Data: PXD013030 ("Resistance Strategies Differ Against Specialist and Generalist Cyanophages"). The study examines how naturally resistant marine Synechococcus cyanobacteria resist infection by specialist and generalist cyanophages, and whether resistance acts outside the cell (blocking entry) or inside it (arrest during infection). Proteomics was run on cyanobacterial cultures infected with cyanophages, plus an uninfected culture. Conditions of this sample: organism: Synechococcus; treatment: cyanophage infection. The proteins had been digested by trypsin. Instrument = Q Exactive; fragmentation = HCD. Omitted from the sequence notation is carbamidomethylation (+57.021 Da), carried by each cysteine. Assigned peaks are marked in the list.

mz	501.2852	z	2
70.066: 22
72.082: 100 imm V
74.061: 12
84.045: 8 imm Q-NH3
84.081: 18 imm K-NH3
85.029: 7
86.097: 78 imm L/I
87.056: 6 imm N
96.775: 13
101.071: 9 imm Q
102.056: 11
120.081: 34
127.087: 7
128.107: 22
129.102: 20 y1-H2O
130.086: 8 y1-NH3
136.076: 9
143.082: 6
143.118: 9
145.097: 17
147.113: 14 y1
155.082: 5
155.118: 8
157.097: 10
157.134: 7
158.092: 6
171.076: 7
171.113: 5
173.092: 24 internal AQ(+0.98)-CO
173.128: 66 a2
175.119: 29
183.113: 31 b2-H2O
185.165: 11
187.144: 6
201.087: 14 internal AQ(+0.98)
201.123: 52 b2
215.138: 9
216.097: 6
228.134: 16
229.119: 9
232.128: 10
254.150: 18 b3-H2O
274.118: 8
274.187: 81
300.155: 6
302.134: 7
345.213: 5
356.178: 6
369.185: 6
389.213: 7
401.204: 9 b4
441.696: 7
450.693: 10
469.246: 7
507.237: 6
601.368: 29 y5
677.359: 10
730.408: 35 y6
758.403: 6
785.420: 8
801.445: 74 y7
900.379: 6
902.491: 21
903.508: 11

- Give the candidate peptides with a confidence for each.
  * SIAQ(+0.98)QLVNK (prob. 95%)

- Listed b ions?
  b2 and b4.

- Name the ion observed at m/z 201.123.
  Ion: b2. m/z: 201.123. Corresponds to the first 2 residues (SI), charge 1+.